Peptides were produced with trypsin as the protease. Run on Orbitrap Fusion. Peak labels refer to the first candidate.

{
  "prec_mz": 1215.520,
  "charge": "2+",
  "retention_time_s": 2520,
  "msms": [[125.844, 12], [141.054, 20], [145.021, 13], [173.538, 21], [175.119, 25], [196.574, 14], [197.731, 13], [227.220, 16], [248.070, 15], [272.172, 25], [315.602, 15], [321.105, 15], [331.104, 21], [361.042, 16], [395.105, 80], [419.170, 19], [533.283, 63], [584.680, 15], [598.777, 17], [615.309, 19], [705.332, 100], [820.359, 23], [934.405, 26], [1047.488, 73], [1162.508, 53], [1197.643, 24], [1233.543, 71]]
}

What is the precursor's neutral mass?
With 1.00728 as the proton mass, (m/z − 1.00728) × 2 = 2429.025 Da.

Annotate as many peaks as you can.
y(1) 175.119 | int(SC(cam)) 248.070 | y(2) 272.172 | b(3) 395.105 | y(4) 533.283 | y(6) 705.332 | y(7) 820.359 | y(8) 934.405 | y(9) 1047.488 | y(10) 1162.508 | y(11) 1233.543

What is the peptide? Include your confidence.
{"M(ox)SC(cam)AEFIDNLADLNDGDNFPR": 0.99}

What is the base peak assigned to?
mz=705.332; ion=y(6); description=the last 6 residues (GDNFPR), charge 1+